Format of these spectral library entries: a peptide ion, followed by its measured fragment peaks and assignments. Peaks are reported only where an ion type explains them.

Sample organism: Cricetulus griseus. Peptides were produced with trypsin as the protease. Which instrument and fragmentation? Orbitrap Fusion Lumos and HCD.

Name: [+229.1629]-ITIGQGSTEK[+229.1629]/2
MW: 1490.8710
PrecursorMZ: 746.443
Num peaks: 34
230.170 100 tag ion
315.259 29 a1
343.255 32 b1
376.276 27 y1
416.307 5 a2
426.291 5 b2-H2O
444.302 40 b2
505.319 9 y2
529.392 8 a3
539.376 4 b3-H2O
557.386 13 b3
606.366 9 y3
614.408 11 b4
693.398 9 y4
714.471 6 a5
737.438 5 precursor-H2O²⁺
737.930 3 precursor-NH3²⁺
742.466 11 b5
750.419 22 y5
799.487 6 b6
858.525 3 a7
861.452 3 y6-NH3
878.478 7 y6
886.519 6 b7
917.490 2 y7-H2O
918.473 2 y7-NH3
935.499 37 y7
987.567 3 b8
1048.583 14 y8
1088.614 2 a9
1098.600 2 b9-H2O
1116.609 7 b9
1131.620 3 y9-H2O
1149.631 27 y9
Conf.: 0.99

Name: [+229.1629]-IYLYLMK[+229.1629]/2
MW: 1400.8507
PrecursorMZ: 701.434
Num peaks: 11
230.170 100 tag ion
315.259 24 a1
343.255 38 b1
376.276 38 y1
506.318 41 b2
619.401 21 b3
754.470 10 a4
782.466 34 b4
895.550 12 b5
896.548 14 y5
1059.610 24 y6
Conf.: 0.99

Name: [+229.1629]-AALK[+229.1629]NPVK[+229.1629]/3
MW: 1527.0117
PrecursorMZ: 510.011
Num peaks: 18
230.170 100 tag ion
273.212 11 a1
301.208 22 b1
372.245 23 b2
376.276 63 y1
421.797 21 b4²⁺
457.333 7 a3
475.344 7 y2
478.819 48 b5²⁺
485.329 21 b3
504.336 30 precursor-NH3³⁺
522.353 11 y5²⁺
527.346 8 b6²⁺
572.397 64 y3
576.879 19 b7²⁺
578.895 11 y6²⁺
614.414 27 y7²⁺
956.630 9 b5
Conf.: 0.99